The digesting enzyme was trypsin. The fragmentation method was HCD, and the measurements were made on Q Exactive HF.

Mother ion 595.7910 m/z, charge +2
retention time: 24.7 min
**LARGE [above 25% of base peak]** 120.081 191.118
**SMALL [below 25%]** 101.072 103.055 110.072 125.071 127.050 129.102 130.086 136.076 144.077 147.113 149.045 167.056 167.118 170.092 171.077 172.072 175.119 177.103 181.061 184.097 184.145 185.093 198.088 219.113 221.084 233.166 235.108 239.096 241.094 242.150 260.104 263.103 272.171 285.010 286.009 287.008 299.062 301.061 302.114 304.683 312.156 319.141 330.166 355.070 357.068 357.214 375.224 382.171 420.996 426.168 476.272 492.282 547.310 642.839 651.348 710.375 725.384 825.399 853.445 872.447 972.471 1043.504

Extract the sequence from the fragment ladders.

The precursor m/z of 595.7910 at charge 2+ translates to a neutral mass of 1189.567 Da.

y series, read from the C-terminus, starting from water plus a proton (19.018):
y1 147.113: +128.095 = K
y(n) 375.224: +228.111 = a mass that would fit D + L/I, or E + V, or M + P
y(n) 476.272: +101.048 = T
y(n) 547.310: +71.038 = A
y(n) 710.375: +163.065 = Y
y(n) 825.399: +115.024 = D
y(n) 972.471: +147.072 = F
y(n) 1043.504: +71.033 = A
From the end of the y ladder to the whole peptide (MH+): 147.07 = F

These steps get as far as FAFDYAT[228.111]K, leaving the gaps open.

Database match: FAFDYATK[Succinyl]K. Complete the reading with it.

228.111 Da is K[Succinyl], whose residues add up to 228.111.
The whole peptide comes to 1189.566 Da, against 1189.567 measured.

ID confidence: 99%
Matched peaks:
mz,ion
147.113,y1
375.224,y2
476.272,y3
547.310,y4
710.375,y5
825.399,y6
972.471,y7
1043.504,y8
219.113,b2
129.102,y1-18
130.086,y1-17
357.214,y2-18
191.118,a2
235.108,int. YA
263.103,int. FD
312.156,int. TK[Succinyl]-18
330.166,int. TK[Succinyl]
426.168,int. FDY
120.081,immonium F
136.076,immonium Y